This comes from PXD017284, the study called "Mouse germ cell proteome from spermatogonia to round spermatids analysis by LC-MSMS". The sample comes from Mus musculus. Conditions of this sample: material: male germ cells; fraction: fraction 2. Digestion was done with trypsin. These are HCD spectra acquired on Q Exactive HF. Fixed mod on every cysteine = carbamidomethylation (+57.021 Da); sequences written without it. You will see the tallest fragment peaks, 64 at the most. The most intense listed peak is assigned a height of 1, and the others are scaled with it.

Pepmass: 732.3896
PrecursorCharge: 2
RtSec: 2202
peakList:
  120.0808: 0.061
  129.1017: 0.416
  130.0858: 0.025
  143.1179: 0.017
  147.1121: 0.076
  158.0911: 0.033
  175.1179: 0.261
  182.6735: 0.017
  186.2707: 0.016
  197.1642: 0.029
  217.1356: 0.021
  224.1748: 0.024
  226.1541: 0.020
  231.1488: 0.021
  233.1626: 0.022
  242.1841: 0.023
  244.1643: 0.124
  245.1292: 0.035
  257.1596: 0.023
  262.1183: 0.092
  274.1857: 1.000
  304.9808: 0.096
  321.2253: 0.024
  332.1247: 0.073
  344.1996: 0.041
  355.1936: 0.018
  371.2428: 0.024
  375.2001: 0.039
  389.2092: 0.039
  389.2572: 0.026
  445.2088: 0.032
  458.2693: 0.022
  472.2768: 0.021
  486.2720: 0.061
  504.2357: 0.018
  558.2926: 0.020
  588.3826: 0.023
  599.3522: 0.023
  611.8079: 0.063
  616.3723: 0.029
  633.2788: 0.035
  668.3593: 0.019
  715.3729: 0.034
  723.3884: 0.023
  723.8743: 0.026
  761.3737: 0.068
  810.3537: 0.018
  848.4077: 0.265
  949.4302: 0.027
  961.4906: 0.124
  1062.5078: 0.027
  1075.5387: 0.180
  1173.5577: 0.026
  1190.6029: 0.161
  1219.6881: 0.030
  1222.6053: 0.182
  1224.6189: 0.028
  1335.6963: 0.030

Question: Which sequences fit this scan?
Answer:
1) KLFNLSKEDDVR | 0.99

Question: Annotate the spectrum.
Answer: 175.1179 (y1), 274.1857 (y2), 389.2092 (y3), 504.2357 (y4), 633.2788 (y5), 761.3737 (y6), 848.4077 (y7), 961.4906 (y8), 1075.5387 (y9), 1222.6053 (y10), 611.8079 (y10++), 1335.6963 (y11), 668.3593 (y11++), 242.1841 (b2), 389.2572 (b3), 616.3723 (b5), 1190.6029 (b10), 158.0911 (y1-NH3), 257.1596 (y2-NH3), 224.1748 (b2-H2O), 371.2428 (b3-H2O), 486.2720 (b4-NH3), 599.3522 (b5-NH3), 1173.5577 (b10-NH3), 588.3826 (a5), 723.3884 (prec-H2O++), 723.8743 (prec-NH3++), 262.1183 (internal FN), 375.2001 (internal LFN), 120.0808 (imm(F))